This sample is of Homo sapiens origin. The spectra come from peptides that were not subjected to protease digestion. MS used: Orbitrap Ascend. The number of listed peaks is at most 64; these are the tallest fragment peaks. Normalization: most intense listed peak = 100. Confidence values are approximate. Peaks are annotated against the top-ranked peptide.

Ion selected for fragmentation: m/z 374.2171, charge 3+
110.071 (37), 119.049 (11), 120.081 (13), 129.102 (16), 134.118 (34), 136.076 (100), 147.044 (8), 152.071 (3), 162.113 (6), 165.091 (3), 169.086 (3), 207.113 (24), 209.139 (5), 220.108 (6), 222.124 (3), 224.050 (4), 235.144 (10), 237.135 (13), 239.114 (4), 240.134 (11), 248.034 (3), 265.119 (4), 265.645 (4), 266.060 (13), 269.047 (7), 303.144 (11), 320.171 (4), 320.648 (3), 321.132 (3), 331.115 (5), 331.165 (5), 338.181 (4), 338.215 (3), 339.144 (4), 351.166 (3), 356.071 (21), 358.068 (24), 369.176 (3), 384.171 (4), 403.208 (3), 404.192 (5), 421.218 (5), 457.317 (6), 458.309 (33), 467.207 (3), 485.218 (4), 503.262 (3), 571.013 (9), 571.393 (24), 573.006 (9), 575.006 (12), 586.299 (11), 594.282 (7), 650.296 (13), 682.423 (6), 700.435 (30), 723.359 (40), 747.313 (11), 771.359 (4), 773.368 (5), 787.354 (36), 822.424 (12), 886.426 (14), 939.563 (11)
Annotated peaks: y4 = 458.309 | y5 = 571.393 | y6 = 700.435 | y6-H2O = 682.423 | y8-H2O = 939.563 | a2 = 265.119 | imm(Y) = 136.076
Peptide: YEKELGRLL (0.90)
Theoretical neutral mass: 1119.6288 Da; Precursor error: +0.6 ppm; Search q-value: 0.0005; Protein: Interferon-induced protein with tetratricopeptide repeats 3 (IFIT3, O14879); Location: 438-446; Protein's organism: Homo sapiens; Neutral mass: 1119.629 Da; Order not shown by the fragments: Y1-K3, G6-L9
Probably mixed in: AYVHM[Oxidation]VTHF, charge 3, m/z 374.18; its peaks: y2 = 303.144 | y3 = 404.192 | y4 = 503.262 | y5 = 650.296 | y6 = 787.354 | y7 = 886.426